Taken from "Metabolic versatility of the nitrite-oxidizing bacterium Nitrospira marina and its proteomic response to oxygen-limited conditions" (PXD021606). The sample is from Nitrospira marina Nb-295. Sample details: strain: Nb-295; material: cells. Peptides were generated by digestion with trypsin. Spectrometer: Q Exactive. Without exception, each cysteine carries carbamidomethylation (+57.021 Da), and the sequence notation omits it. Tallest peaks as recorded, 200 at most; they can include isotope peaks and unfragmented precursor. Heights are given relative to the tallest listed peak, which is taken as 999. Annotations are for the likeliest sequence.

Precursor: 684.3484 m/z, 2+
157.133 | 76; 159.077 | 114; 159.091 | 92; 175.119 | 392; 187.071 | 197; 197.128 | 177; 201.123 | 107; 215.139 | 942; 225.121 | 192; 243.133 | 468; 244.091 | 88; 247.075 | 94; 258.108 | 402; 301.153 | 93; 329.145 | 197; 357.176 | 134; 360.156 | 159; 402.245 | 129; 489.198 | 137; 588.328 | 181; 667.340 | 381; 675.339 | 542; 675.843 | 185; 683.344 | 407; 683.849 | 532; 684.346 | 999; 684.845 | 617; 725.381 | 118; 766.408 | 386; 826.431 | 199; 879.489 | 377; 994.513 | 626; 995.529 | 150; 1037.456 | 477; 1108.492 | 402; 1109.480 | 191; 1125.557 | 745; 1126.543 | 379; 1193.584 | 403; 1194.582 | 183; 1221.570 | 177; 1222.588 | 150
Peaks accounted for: 667.340 y7, 766.408 y8 +V, 879.489 y9 +I, 994.513 y10 +D, 1125.557 y11 +M, 243.133 b2 +EL, 489.198 b4 +MD, 1037.456 b10, 1108.492 b11 +A, 1221.570 b12 +L, 225.121 b2-H2O, 215.139 a2, 1193.584 a12, 675.339 p-H2O++, 684.346 p++, 247.075 internal MD, 360.156 internal LMD, 675.843 p-H2O++ isotope, 684.845 p++ isotope, 1194.582 a12 isotope
Proposed sequence: ELMDIVGGAEALK plus a sodium ion in place of a proton (+21.982 Da), site not determined, 90%
Observed mass: 1366.682 Da